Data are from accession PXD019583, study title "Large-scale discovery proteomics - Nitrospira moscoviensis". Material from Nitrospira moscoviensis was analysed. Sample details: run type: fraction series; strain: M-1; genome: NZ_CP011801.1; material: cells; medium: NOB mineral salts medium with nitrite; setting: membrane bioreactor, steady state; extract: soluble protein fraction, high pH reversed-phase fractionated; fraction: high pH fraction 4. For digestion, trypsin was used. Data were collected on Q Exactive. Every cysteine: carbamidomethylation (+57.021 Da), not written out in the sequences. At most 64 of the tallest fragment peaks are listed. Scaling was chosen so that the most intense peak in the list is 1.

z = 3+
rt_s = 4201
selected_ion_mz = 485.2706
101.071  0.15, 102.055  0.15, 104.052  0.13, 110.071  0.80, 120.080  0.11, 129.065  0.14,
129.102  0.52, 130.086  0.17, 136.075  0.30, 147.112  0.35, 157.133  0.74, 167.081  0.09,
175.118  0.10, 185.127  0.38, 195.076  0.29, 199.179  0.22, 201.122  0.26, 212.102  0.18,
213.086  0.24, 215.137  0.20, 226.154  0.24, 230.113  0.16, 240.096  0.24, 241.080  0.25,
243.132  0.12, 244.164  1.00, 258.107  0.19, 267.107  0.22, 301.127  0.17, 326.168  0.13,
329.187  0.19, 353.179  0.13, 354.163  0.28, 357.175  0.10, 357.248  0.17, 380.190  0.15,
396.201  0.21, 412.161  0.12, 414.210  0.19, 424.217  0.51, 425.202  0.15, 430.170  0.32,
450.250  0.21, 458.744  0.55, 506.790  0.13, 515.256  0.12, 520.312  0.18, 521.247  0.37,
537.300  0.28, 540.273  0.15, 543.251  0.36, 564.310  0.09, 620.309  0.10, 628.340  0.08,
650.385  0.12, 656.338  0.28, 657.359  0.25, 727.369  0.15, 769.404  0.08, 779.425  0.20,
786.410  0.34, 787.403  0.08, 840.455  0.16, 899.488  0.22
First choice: QEIAIIEHYLPK (99%)
Calculated mass: 1452.7977 Da
Explained intensity: 74%
Bond coverage: 9 of 11
Observed mass: 1452.790 Da
Residues whose order the peaks leave open: Q1-E2, I3-A4
Peak labels: 101.071 [a1], 102.055 [imm E], 110.071 [imm H], 129.102 [y1-H2O], 130.086 [y1-NH3], 136.075 [imm Y], 147.112 [y1], 157.133 [IA-CO internal], 185.127 [IA internal], 215.137 [EI-CO internal], 226.154 [y2-H2O], 230.113 [a2], 240.096 [b2-H2O], 241.080 [b2-NH3], 243.132 [EI internal], 244.164 [y2], 258.107 [b2], 267.107 [EH internal], 301.127 [HY internal], 329.187 [y5²⁺], 353.179 [b3-H2O], 354.163 [b3-NH3], 357.248 [y3], 380.190 [IEH internal], 412.161 [EHY-H2O internal], 414.210 [HYL internal], 424.217 [b4-H2O], 425.202 [b4-NH3], 430.170 [EHY internal], 450.250 [y7²⁺], 458.744 [b8-H2O²⁺], 506.790 [y8²⁺], 520.312 [y4], 537.300 [b5-H2O], 540.273 [b9-H2O²⁺], 543.251 [IEHY internal], 650.385 [b6-H2O], 779.425 [b7-H2O], 786.410 [y6], 899.488 [y7]